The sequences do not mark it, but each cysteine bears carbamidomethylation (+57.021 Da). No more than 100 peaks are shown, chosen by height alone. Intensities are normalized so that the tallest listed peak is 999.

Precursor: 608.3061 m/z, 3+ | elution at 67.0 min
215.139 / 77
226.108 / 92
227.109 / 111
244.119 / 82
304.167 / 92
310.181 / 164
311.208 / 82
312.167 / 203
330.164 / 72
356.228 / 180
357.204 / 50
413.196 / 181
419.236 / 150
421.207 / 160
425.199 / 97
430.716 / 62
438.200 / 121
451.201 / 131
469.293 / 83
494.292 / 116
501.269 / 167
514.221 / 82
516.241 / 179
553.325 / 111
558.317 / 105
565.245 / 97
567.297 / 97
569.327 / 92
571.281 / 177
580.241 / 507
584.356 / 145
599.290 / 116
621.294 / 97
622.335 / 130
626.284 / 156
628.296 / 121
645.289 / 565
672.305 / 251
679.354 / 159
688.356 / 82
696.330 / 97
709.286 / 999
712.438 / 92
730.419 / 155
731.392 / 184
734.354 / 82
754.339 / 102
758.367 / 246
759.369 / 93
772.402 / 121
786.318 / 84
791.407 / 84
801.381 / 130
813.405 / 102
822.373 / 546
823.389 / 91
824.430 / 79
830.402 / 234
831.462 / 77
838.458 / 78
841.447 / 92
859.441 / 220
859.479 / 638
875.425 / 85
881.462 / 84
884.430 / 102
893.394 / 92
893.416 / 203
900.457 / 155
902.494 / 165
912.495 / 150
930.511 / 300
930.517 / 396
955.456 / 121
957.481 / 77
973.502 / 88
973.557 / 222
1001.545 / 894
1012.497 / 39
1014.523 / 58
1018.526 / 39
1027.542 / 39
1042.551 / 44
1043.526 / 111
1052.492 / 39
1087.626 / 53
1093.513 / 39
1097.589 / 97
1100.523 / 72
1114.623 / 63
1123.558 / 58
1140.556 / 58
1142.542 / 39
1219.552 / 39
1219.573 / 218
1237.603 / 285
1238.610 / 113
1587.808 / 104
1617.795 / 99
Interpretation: YVRPLTEAAIEEM[+15.9949]ER (firm)
Precursor mass error: +1.8 ppm; Explained intensity: 42%; Precursor neutral mass: 1821.896 Da
Assigned peaks: 709.29 -> y5 | 1001.55 -> b9 | 859.48 -> b7 | 645.29 -> y5-CH4SO | 822.37 -> y6 | 580.24 -> y4 | 930.51 -> b8 | 758.37 -> y6-CH4SO | 516.24 -> y4-CH4SO | 501.27 -> b9++ | 730.42 -> b6 | 419.24 -> b3 | 912.50 -> b8-H2O | 451.20 -> y3 | 622.34 -> b11++ | 438.20 -> y7-H2O++ | 1097.59 -> b10-NH3 | 759.37 -> y6-CH4SO 13C | 304.17 -> y2 | 841.45 -> b7-H2O | 893.39 -> y7 | 1114.62 -> b10 | 357.20 -> b6-NH3++

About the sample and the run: This sample is of Xenopus laevis origin. Formaldehyde cross-linked nuclei, sonication, immunoprecipitation with anti-Plk1 or pre-immune serum on protein A Sepharose, short SDS-PAGE, in-gel trypsin digestion; nanoRSLC C18 75 cm, 180 min gradient, TripleTOF 4600, DDA top 20 CID. Sample details: material: chromatin immunoprecipitate from sperm nuclei replicated in egg extract; extract: formaldehyde cross-linked chromatin immunoprecipitation, in-gel tryptic digest. The proteins underwent trypsin digestion. The mass spectrometer was TripleTOF 4600.